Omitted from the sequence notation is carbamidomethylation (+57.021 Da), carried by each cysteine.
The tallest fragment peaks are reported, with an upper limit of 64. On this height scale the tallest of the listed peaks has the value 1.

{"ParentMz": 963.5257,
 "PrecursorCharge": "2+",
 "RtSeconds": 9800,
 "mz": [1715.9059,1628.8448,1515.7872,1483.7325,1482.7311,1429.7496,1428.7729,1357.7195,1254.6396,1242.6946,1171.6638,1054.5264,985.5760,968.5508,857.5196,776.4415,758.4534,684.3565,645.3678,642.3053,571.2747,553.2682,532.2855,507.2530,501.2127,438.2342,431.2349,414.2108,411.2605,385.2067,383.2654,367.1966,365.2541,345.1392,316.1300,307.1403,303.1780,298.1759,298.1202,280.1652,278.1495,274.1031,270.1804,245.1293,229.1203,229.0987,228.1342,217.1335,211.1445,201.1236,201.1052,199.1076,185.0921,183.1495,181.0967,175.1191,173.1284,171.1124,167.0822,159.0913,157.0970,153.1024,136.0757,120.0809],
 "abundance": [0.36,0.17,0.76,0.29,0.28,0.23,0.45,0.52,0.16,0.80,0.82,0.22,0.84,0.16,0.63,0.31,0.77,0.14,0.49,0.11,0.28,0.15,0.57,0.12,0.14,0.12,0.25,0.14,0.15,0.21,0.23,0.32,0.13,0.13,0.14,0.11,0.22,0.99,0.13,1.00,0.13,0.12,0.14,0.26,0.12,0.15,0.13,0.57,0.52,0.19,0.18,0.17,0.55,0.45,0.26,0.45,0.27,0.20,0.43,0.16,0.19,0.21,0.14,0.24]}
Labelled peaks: 157.0970 int PS-CO, 159.0913 immonium W, 167.0822 int PS-H2O, 173.1284 int SL-CO, 175.1191 y1+, 183.1495 a2+, 185.0921 int PS, 201.1236 int SL, 211.1445 b2+, 228.1342 int QV, 270.1804 a3+, 274.1031 int SAD, 280.1652 b3-H2O+, 298.1759 b3+, 303.1780 y3+, 345.1392 int SADA, 383.2654 a4+, 385.2067 int PSLS, 411.2605 b4+, 414.2108 y4-NH3+, 431.2349 y4+, 501.2127 int DAWQ, 532.2855 y5+, 571.2747 int PSLSAD, 645.3678 y6+, 684.3565 b7+, 758.4534 y7+, 857.5196 y8+, 968.5508 y9-NH3+, 985.5760 y9+, 1171.6638 y10+, 1242.6946 y11+, 1357.7195 y12+, 1428.7729 y13+, 1515.7872 y14+, 1715.9059 y16+
First choice: LPSLSADAWQVLLTQGAR - very strong, 99%
Precursor mass error: -0.1 ppm; Matched intensity: 72%; Bonds covered: 15 of 17; Species: Proteus mirabilis; Neutral mass: 1925.037 Da; Stretches of unproven order: L1-P2, G16-A17

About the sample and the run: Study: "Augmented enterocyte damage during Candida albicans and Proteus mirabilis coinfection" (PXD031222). Organisms in this study: Candida albicans and Proteus mirabilis HI4320. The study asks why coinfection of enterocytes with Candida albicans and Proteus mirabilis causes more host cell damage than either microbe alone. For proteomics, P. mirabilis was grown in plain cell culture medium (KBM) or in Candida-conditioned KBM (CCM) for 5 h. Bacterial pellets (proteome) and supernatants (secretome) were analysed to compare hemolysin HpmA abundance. Sample details: strain: HI4320; medium: KBM cell culture medium; treatment: none (unconditioned medium); time: 5 h. The proteins had been digested by trypsin. The measurements were made on Q Exactive HF.